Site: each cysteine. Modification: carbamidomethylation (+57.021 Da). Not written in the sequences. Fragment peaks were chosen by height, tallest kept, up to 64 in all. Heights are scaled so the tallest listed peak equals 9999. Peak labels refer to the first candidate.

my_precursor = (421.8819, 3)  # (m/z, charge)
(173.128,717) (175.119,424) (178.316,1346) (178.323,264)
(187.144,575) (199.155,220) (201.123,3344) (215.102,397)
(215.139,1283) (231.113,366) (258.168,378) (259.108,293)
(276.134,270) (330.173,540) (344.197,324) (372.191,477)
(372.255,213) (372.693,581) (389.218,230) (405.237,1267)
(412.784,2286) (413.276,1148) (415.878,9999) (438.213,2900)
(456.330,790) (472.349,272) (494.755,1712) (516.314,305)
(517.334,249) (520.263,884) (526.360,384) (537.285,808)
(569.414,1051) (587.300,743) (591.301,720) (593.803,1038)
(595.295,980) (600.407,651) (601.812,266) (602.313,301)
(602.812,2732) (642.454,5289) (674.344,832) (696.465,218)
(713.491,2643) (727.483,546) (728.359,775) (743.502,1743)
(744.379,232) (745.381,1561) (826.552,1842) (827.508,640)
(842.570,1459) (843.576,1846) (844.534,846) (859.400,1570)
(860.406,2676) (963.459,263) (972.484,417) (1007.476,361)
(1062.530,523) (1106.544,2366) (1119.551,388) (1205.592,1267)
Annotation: 175.119 (y1) | 744.379 (y6) | 372.693 (y6^2) | 438.213 (y7^2) | 494.755 (y8^2) | 330.173 (y8^3) | 258.168 (z2) | 405.237 (z3) | 591.301 (z5) | 859.400 (z7) | 972.484 (z8) | 1119.551 (z9) | 276.134 (b2) | 389.218 (b3) | 520.263 (b4) | 728.359 (b6) | 537.285 (c4) | 674.344 (c5) | 745.381 (c6) | 860.406 (c7) | 1007.476 (c8) | 1106.544 (c9) | 259.108 (b2-NH3) | 372.191 (b3-NH3) | 415.878 (p-H2O^3)
Leading candidate: QFIMHADFVR
Confidence: 0.99
Chemical formula: C58H86N16O14S
Monoisotopic mass: 1262.6230 Da
Intensity explained: 44%
Cleavages seen: 9 of 9
Neutral mass: 1262.624 Da
Residues whose order the peaks leave open: none

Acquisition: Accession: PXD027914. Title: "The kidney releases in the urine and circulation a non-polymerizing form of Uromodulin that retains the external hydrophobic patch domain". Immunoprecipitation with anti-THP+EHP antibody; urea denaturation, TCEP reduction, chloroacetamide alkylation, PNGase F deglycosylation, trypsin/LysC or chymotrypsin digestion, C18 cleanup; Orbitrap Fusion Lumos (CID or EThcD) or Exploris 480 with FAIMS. The protein sample was treated with trypsin for digestion. The experiment used EThcD for fragmentation.